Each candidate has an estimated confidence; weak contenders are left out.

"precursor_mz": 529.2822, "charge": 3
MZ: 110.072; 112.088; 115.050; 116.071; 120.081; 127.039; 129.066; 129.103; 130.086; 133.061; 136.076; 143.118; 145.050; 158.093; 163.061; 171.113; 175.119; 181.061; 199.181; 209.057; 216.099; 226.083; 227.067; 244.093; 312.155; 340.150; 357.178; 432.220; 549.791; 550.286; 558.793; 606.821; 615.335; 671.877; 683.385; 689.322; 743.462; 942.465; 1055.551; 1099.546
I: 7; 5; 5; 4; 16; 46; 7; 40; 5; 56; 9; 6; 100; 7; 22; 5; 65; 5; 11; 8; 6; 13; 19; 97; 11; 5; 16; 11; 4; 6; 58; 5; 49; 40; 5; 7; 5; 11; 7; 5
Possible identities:
1) DQLIGTLRQEAADR (prob. 90%)
Precursor mass error: +1.8 ppm
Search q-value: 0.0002
Taxon: Nitrospira moscoviensis
Neutral mass: 1584.825 Da
Matched peaks:
immonium R-NH3 112.088
int IG-CO 143.118
y1-NH3 158.093
int IG 171.113
y1 175.119
a2 216.099
b2-H2O 226.083
b2-NH3 227.067
b2 244.093
b3-NH3 340.150
b3 357.178
y4 432.220
y10-H2O++ 549.791
y10++ 558.793
y11-NH3++ 606.821
y11++ 615.335
y12++ 671.877
y6 689.322
y10-NH3 1099.546

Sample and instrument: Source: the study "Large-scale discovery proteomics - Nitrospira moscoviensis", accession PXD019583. The sample was sourced from Nitrospira moscoviensis. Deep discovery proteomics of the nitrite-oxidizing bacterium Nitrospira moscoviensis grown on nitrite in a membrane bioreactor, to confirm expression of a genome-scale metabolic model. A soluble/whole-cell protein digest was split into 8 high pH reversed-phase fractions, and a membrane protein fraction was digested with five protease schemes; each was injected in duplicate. Experimental condition: strain: M-1; genome: NZ_CP011801.1; material: cells; medium: NOB mineral salts medium with nitrite; setting: membrane bioreactor, steady state; extract: membrane protein fraction (DDM solubilised). Protein cleavage by trypsin. For these measurements the instrument was Q Exactive.